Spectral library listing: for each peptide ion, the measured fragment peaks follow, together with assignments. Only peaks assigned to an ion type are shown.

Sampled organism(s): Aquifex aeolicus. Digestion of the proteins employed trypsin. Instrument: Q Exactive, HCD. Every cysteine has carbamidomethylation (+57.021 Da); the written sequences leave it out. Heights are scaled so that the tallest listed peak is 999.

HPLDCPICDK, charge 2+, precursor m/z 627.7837
183.15, 228 = internal PL-CO
211.14, 90 = internal PL
235.12, 571 = b2
244.13, 29 = y2-H2O
262.14, 152 = y2
276.07, 72 = internal DC
326.17, 57 = internal PLD
330.19, 189 = b3-H2O
371.17, 51 = internal CPI
389.15, 31 = internal LDC
422.17, 349 = y3
445.22, 70 = b4-H2O
463.23, 42 = b4
486.20, 134 = internal PLDC
559.25, 363 = y9++
605.25, 96 = b5-H2O
618.78, 999 = p-H2O++
623.26, 134 = b5
632.31, 252 = y5
696.34, 54 = internal PLDCPI
792.34, 240 = y6
815.39, 155 = b7-H2O
833.40, 65 = b7
907.36, 341 = y7
975.42, 66 = b8-H2O
1020.45, 307 = y8
1090.45, 96 = b9-H2O
1108.45, 57 = b9
1117.50, 430 = y9
Reliability: very high, 99%